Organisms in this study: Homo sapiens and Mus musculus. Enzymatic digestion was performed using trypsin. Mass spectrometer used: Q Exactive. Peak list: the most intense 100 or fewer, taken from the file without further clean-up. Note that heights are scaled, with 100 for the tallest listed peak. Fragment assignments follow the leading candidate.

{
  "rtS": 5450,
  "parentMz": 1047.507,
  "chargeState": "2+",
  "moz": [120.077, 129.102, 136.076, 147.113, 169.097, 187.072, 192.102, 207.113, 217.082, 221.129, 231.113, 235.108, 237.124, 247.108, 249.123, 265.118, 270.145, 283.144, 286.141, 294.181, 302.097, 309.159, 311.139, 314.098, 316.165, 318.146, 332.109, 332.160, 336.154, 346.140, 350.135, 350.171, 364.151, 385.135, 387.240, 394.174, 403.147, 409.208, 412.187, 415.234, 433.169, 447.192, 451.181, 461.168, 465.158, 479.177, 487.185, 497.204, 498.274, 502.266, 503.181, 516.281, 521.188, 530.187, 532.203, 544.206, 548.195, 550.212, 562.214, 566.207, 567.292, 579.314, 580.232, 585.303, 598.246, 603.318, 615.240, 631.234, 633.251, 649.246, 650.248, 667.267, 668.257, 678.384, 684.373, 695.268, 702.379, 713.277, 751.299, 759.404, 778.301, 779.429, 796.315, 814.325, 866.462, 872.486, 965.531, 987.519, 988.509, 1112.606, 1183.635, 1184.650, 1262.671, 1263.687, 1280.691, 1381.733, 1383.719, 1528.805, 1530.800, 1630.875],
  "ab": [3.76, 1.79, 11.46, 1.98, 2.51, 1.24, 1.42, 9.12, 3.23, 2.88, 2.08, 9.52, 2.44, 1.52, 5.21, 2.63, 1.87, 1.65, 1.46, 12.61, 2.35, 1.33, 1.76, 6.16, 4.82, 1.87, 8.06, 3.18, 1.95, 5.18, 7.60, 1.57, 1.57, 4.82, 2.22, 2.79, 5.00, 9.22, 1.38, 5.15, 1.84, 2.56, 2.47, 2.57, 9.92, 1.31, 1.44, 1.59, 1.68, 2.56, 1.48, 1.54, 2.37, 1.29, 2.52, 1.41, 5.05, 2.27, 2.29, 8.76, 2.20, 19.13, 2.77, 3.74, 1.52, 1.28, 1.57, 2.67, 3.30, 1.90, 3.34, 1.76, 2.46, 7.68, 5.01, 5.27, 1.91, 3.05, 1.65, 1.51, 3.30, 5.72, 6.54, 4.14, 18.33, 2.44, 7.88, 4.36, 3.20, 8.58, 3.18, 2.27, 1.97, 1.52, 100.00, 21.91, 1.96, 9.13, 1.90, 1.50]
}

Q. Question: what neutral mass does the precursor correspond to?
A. Using (m/z − 1.00728) × 2, the mass is 2092.999 Da.

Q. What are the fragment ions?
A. 129.102 = y1-18; 136.076 = imm(Y); 147.113 = y1; 169.097 = internal-PA; 187.072 = internal-AD; 207.113 = a2; 217.082 = internal-DT; 221.129 = internal-TF-28; 231.113 = internal-TF-18; 235.108 = b2; 249.123 = internal-TF; 270.145 = internal-TPA; 286.141 = internal-GID; 294.181 = y2; 302.097 = internal-ADD; 314.098 = internal-DDT-18; 316.165 = internal-PAF; 332.109 = internal-DDT; 332.160 = internal-TFT-18; 346.140 = internal-DTF-18; 350.135 = b3; 350.171 = internal-TFT; 364.151 = internal-DTF; 403.147 = internal-ADDT; 409.208 = y3; 415.234 = internal-PAFV; 465.158 = b4; 479.177 = internal-DDTF; 502.266 = internal-PAFVS; 548.195 = b5-18; 566.207 = b5; 579.314 = y5; 603.318 = internal-PAFVST; 678.384 = y6; 695.268 = b6-18; 713.277 = b6; 779.429 = y7; 796.315 = b7-18; 814.325 = b7; 866.462 = y8; 965.531 = y9; 1112.606 = y10; 1183.635 = y11; 1262.671 = y12-18; 1280.691 = y12; 1381.733 = y13; 1528.805 = y14

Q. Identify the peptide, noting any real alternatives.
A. YADDTFTPAFVSTVGIDFK, 99%